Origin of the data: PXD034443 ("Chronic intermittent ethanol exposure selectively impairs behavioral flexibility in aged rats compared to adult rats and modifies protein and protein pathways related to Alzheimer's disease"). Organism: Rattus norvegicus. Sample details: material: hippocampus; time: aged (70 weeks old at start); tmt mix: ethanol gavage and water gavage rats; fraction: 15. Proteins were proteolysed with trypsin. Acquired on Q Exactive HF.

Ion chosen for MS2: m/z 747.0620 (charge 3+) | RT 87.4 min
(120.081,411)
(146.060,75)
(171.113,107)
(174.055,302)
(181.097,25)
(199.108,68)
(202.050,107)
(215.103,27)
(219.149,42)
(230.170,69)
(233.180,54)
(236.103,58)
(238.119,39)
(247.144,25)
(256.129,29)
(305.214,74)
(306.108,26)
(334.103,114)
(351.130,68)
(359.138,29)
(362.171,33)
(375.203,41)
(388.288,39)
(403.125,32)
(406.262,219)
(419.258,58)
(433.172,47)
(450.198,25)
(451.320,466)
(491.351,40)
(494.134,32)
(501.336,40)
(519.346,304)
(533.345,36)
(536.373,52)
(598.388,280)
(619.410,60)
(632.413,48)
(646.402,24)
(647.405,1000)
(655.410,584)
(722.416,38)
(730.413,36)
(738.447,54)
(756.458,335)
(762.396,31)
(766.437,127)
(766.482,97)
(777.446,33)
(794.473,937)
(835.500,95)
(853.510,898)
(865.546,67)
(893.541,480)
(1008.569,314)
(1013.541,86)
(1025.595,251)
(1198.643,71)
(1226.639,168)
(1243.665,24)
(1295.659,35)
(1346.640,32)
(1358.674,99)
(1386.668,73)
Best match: (tmtpro)-TIQFVDW(diox)C(cam)PTGFK(tmtpro) - highly likely
Formula: C91[13C]14H157N19[15N]4O28S
Explained intensity: 83%
Cleavages seen: 12 of 12
Precursor neutral mass: 2238.164 Da
Ion assignments:
(120.081,411) <immonium F>
(146.060,75) <unknown>
(171.113,107) <internal-PT-CO>
(174.055,302) <unknown>
(181.097,25) <internal-PT-H2O>
(199.108,68) <internal-PT>
(202.050,107) <unknown>
(215.103,27) <internal-VD>
(219.149,42) <internal-FV-CO>
(230.170,69) <unknown>
(233.180,54) <unknown>
(236.103,58) <unknown>
(238.119,39) <internal-PTG-H2O>
(247.144,25) <internal-FV>
(256.129,29) <internal-PTG>
(305.214,74) <tag ion>
(306.108,26) <internal-DW(diox)-CO>
(334.103,114) <internal-DW(diox)>
(351.130,68) <unknown>
(359.138,29) <internal-C(cam)PT>
(362.171,33) <internal-FVD>
(375.203,41) <internal-QFV>
(388.288,39) <unknown>
(403.125,32) <unknown>
(406.262,219) <b1>
(419.258,58) <unknown>
(433.172,47) <internal-VDW(diox)>
(450.198,25) <unknown>
(451.320,466) <y1>
(491.351,40) <a2>
(494.134,32) <internal-DW(diox)C(cam)>
(501.336,40) <b2-H2O>
(519.346,304) <b2>
(533.345,36) <unknown>
(536.373,52) <unknown>
(598.388,280) <y2>
(619.410,60) <a3>
(632.413,48) <unknown>
(646.402,24) <unknown>
(647.405,1000) <b3>
(655.410,584) <y3>
(722.416,38) <unknown>
(730.413,36) <unknown>
(738.447,54) <y4-H2O>
(756.458,335) <y4>
(762.396,31) <unknown>
(766.437,127) <unknown>
(766.482,97) <a4>
(777.446,33) <b4-NH3>
(794.473,937) <b4>
(835.500,95) <y5-H2O>
(853.510,898) <y5>
(865.546,67) <a5>
(893.541,480) <b5>
(1008.569,314) <b6>
(1013.541,86) <y6>
(1025.595,251) <unknown>
(1198.643,71) <a7>
(1226.639,168) <b7>
(1243.665,24) <unknown>
(1295.659,35) <unknown>
(1346.640,32) <y8>
(1358.674,99) <a8>
(1386.668,73) <b8>